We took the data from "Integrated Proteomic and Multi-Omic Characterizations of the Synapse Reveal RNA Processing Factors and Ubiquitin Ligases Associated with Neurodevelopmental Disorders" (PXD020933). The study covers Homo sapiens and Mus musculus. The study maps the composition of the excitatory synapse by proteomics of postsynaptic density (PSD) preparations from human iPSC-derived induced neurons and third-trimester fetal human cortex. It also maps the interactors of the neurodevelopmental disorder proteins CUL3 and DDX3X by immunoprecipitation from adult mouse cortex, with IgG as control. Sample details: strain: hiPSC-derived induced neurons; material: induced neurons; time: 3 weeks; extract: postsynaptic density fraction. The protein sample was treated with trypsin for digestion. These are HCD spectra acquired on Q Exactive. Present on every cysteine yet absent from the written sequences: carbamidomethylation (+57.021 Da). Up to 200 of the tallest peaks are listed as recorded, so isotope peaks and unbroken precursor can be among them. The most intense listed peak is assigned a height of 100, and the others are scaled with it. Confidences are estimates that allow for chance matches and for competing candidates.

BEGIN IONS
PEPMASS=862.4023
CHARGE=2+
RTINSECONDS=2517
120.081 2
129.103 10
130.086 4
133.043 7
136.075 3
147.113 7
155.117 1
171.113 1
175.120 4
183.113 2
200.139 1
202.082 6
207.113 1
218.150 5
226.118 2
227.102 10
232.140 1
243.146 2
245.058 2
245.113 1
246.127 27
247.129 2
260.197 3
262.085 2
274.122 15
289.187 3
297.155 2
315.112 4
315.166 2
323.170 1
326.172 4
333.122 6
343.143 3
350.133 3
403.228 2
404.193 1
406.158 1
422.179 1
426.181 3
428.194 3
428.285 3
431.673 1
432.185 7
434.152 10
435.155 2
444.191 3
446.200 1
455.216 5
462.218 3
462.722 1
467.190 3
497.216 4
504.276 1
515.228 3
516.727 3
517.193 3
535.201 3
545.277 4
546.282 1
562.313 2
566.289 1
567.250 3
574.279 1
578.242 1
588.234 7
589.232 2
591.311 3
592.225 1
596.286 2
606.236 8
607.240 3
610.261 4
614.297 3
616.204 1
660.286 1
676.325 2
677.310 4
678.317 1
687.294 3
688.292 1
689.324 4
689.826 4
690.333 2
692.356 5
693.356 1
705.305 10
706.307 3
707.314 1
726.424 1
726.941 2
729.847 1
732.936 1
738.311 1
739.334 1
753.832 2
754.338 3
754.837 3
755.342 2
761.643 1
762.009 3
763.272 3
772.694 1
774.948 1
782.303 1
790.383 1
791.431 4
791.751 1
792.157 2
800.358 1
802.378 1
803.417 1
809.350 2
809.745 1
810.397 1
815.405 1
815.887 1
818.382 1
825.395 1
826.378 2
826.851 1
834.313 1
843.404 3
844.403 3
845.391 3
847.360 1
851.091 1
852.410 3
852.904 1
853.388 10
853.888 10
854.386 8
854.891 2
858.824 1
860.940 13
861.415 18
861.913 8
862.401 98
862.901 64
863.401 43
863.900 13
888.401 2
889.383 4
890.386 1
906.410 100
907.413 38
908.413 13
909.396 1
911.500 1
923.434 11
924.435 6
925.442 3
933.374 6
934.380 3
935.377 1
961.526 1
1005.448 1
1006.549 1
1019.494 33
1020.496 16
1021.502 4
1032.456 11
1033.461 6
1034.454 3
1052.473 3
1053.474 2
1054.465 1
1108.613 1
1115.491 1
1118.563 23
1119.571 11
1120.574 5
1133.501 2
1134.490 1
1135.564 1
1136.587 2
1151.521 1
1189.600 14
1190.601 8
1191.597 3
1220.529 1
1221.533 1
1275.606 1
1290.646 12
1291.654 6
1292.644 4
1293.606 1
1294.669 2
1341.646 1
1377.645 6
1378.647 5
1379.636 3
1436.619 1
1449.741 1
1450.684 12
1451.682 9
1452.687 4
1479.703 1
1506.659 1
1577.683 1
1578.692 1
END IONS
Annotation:
133.04 a1
171.11 int(AV)
175.12 y1
246.13 a2
247.13 a2 isotope
262.09 int(CT)
274.12 b2
297.16 int(PAQ)
315.11 int(CTA-H2O)
333.12 int(CTA)
406.16 a3
422.18 y3
434.15 b3
435.16 b3 isotope
517.19 b4-H2O
535.20 b4
578.24 a5
606.24 b5
607.24 b5 isotope
610.26 y5
677.31 a6
678.32 a6 isotope
687.29 b6-H2O
688.29 b6-H2O isotope
705.31 b6
706.31 b6 isotope
707.31 b6 2nd isotope
809.35 y7
818.38 b7
853.39 prec-H2O 2+
853.89 prec-H2O 2+ isotope
854.39 prec-H2O 2+ 2nd isotope
854.89 prec-H2O 2+ 3rd isotope
862.40 prec 2+
862.90 prec 2+ isotope
863.40 prec 2+ 2nd isotope
863.90 prec 2+ 3rd isotope
888.40 y8-H2O
889.38 y8-NH3
890.39 y8-NH3 isotope
906.41 y8
907.41 y8 isotope
908.41 y8 2nd isotope
1019.49 y9
1020.50 y9 isotope
1021.50 y9 2nd isotope
1118.56 y10
1119.57 y10 isotope
1120.57 y10 2nd isotope
1189.60 y11
1190.60 y11 isotope
1191.60 y11 2nd isotope
1290.65 y12
1291.65 y12 isotope
1450.68 y13
1451.68 y13 isotope
1452.69 y13 2nd isotope
Likeliest peptide: CICTAVIPAQSTCSR (confidence 0.99)
Modified residues: only the fixed ones
Elemental formula: C68H118N22O24S3
Mass error: +2.8 ppm
Explained intensity: 65%
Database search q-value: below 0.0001
Order not fixed by the main ion series: C1-I2, A9-Q10, S11-T12, C13-S14